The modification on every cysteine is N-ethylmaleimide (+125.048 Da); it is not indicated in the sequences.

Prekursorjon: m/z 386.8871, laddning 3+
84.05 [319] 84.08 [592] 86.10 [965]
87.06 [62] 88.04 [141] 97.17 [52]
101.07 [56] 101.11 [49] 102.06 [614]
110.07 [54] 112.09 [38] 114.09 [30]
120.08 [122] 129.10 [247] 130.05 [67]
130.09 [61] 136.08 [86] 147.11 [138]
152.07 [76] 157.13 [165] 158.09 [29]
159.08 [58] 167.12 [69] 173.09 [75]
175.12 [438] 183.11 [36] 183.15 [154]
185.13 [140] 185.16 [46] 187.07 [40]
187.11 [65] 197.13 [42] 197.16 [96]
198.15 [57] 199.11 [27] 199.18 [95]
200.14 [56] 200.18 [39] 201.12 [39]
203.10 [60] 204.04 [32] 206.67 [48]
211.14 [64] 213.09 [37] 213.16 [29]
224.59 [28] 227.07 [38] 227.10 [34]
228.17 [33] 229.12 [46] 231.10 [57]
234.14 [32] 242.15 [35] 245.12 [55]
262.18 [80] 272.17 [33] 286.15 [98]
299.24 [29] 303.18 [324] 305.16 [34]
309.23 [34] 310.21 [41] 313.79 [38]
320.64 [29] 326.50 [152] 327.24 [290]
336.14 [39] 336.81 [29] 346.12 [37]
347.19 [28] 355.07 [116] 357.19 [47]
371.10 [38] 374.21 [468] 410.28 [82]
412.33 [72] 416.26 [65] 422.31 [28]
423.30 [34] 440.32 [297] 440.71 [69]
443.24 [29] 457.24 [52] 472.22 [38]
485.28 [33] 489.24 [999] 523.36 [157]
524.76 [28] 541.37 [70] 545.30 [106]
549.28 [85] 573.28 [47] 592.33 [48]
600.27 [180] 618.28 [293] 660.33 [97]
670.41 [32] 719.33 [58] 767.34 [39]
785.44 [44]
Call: KVVITEDAQR
Certainty: 0.99
Calculated mass: 1157.6404 Da; Mass error: -0.8 ppm; Bond coverage: 8 of 9; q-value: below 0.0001; Protein: LD21953p (Rab35, Q9W5X0); Organism: Drosophila melanogaster
Labelled peaks:
- y1, 175.12
- y2, 303.18
- y3, 374.21
- y4, 489.24
- y4²⁺, 245.12
- y5, 618.28
- y6, 719.33
- b2, 228.17
- b3, 327.24
- b4, 440.32
- b5, 541.37
- b6, 670.41
- b7, 785.44
- y1-NH3, 158.09
- y2-NH3, 286.15
- y3-NH3, 357.19
- y4-NH3, 472.22
- y5-H2O, 600.27
- y8-H2O²⁺, 457.24
- b2-NH3, 211.14
- b3-H2O, 309.23
- b3-NH3, 310.21
- b4-H2O, 422.31
- b4-NH3, 423.30
- b5-H2O, 523.36
- b5-H2O²⁺, 262.18
- a1, 101.11
- a2, 200.18
- a3, 299.24
- a4, 412.33
- DA-CO internal, 159.08
- VI-CO internal, 185.16
- DA internal, 187.07
- TE-CO internal, 203.10
- TE-H2O internal, 213.09
- VI internal, 213.16
- TE internal, 231.10
- TED internal, 346.12
- E-H2O immonium, 84.05
- K-NH3 immonium, 84.08
- L/I immonium, 86.10
- D immonium, 88.04
- Q immonium, 101.07
- E immonium, 102.06
- R-NH3 immonium, 112.09

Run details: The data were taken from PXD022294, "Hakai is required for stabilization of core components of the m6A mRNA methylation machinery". Taxon: Drosophila melanogaster. The enzyme used for digestion was trypsin. Acquired on Q Exactive Plus with HCD.